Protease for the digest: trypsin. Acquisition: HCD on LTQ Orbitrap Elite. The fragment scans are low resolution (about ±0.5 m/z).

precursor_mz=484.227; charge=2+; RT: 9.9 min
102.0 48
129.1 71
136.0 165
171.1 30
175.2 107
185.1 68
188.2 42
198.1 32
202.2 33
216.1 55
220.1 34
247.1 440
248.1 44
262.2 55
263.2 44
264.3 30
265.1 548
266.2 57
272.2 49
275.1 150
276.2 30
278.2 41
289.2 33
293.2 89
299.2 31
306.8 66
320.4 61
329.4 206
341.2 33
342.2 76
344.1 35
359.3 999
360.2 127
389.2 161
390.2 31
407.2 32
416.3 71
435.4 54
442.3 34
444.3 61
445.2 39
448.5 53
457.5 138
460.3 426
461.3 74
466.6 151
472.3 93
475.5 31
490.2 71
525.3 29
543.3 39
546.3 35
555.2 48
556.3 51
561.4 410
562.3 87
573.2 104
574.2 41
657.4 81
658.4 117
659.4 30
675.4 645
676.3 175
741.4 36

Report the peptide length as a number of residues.
The peptide is 8 residues long.

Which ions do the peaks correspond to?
{"y1": 175.2, "y2": 262.2, "y3": 359.3, "y4": 460.3, "y5": 561.4, "y6": 675.4, "b2": 293.2, "b3": 407.2, "y3-H2O": 341.2, "y3-NH3": 342.2, "y4-H2O": 442.3, "y5-H2O": 543.3, "y6-H2O": 657.4, "y6-NH3": 658.4, "y6-H2O²⁺": 329.4, "b2-H2O": 275.1, "b3-H2O": 389.2, "b4-H2O": 490.2, "a1": 102.0, "a2": 265.1, "Imm-Y": 136.0, "y3+i": 360.2, "y4+i": 461.3, "y5+i": 562.3, "y6-NH3+i": 659.4, "y6+i": 676.3}

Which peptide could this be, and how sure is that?
EYNTTPSR
Conf.: 99%

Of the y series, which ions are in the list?
y1, y2, y3, y4, y5 and y6.